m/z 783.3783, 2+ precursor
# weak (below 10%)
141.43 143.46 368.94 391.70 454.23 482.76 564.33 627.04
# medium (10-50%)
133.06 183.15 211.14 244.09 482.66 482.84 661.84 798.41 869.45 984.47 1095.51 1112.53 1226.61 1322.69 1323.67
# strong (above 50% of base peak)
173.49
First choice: DQPLQDAFDELFK
Reliability: high, 90%
Other possibilities: none
Modifications: none
Elemental formula: C71H104N16O24
Calculated monoisotopic mass: 1564.7409 Da
Intensity explained: 48%
Bonds covered: 5 of 12
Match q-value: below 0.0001
Protein match: Gamma-parvin (Parvg, Q9ERD8)
Protein's organism: Mus musculus
Precursor neutral mass: 1564.742 Da
Fragment assignments: 183.15: internal-PL-CO; 211.14: internal-PL; 244.09: b2; 454.23: b4; 661.84: y11++; 798.41: y6; 869.45: y7; 984.47: y8; 1095.51: y9-NH3; 1112.53: y9; 1322.69: y11

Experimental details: Biological source: Mus musculus. Experimental condition: material: CD4+ T cells. Cleavage enzyme: trypsin. The spectra were recorded on Orbitrap Fusion.